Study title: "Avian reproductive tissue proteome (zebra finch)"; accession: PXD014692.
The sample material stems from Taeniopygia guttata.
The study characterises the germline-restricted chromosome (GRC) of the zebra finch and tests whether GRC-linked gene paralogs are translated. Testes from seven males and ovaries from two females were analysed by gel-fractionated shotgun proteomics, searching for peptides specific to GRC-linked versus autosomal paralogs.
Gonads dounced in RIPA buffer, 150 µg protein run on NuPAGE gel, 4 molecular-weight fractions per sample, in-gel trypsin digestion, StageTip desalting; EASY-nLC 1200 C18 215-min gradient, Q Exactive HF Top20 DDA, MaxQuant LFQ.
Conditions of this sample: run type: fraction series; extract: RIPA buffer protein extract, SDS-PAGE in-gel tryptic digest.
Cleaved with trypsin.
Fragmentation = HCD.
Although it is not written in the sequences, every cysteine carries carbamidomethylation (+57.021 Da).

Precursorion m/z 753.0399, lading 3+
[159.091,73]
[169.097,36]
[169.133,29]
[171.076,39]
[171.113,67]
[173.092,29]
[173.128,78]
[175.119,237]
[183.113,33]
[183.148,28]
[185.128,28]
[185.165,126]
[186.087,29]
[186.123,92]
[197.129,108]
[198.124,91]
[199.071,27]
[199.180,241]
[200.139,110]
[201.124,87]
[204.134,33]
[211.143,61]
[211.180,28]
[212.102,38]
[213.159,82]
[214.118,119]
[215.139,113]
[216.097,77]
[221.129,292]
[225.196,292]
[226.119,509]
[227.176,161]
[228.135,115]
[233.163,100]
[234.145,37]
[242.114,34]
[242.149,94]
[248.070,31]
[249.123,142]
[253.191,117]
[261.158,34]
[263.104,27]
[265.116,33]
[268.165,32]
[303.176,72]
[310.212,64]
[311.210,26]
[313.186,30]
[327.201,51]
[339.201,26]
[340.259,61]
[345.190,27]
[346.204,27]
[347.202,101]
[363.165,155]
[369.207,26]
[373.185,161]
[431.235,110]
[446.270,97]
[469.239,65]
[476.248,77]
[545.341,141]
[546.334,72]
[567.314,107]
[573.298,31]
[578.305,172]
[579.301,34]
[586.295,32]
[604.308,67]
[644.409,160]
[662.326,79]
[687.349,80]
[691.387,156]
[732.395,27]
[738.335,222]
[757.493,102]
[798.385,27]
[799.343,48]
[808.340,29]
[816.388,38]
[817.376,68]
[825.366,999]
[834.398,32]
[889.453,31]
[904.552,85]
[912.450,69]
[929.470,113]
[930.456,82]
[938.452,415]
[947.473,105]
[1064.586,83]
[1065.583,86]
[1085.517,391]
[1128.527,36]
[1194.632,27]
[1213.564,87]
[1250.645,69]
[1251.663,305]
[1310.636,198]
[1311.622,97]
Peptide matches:
  TFNLQTELPQFISCFQQR - 99%
Monoisotopic mass: 2256.0997 Da
Share of listed intensity explained: 56%
Cleavages seen: 15 of 17
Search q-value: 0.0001
Source protein: Tubulin tyrosine ligase like 12 (TTLL12, H0ZP61)
Location: 373-390
Organism: Taeniopygia guttata
Stretches of unproven order: T1-F2, T6-E7
Interpreted peaks:
175.119: y1
303.176: y2
431.235: y3
578.305: y4
738.335: y5
825.366: y6
938.452: y7
1085.517: y8
1213.564: y9
1310.636: y10
249.123: b2
363.165: b3
476.248: b4
604.308: b5
834.398: b7
947.473: b8
808.340: y6-NH3
586.295: b5-H2O
687.349: b6-H2O
816.388: b7-H2O
817.376: b7-NH3
929.470: b8-H2O
930.456: b8-NH3
221.129: a2
173.128: int(IS-CO)
183.113: int(IS-H2O)
183.148: int(LP-CO)
198.124: int(PQ-CO)
200.139: int(NL-CO)
201.124: int(IS)
211.143: int(LP)
226.119: int(PQ)
228.135: int(NL)
233.163: int(FI-CO)
242.149: int(LQ)
248.070: int(SC)
261.158: int(FI)
339.201: int(LPQ)
373.185: int(PQF)
573.298: int(PQFIS)